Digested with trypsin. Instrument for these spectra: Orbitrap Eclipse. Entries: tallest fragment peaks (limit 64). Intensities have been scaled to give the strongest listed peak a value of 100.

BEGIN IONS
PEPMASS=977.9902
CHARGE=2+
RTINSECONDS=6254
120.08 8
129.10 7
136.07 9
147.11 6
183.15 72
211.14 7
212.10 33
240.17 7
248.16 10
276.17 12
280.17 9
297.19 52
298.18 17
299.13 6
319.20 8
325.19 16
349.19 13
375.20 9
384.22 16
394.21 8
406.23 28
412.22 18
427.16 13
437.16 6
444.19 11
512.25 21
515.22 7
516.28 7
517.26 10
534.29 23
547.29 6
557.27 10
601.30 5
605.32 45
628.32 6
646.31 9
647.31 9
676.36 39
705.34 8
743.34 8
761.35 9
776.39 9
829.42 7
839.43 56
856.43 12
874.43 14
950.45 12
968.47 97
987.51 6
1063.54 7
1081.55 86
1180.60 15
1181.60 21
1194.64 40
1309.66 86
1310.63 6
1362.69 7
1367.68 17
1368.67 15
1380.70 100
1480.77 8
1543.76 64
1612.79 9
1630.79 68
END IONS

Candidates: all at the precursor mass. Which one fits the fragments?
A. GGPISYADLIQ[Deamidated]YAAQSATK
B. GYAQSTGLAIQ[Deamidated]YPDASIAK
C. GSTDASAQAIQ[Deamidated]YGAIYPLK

A

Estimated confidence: near certain
Assignments:
ion	m/z
y1	147.11
y2	248.16
y3	319.20
y4	406.23
y5	534.29
y6	605.32
y7	676.36
y8	839.43
y9	968.47
y10	1081.55
y11	1194.64
y12	1309.66
y13	1380.70
y14	1543.76
y15	1630.79
b3	212.10
b4	325.19
b5	412.22
b7	646.31
b8	761.35
b9	874.43
b10	987.51
y1-H2O	129.10
y5-H2O	516.28
y5-NH3	517.26
y9-H2O	950.45
y10-H2O	1063.54
y13-H2O	1362.69
y15-H2O	1612.79
b5-H2O	394.21
b6-H2O	557.27
b8-H2O	743.34
b9-H2O	856.43
a4	297.19
a5	384.22
int PI-CO	183.15
int PI	211.14
int PIS-H2O	280.17
int PIS	298.18
int SYAD	437.16
int PISYAD	647.31
imm. Y	136.07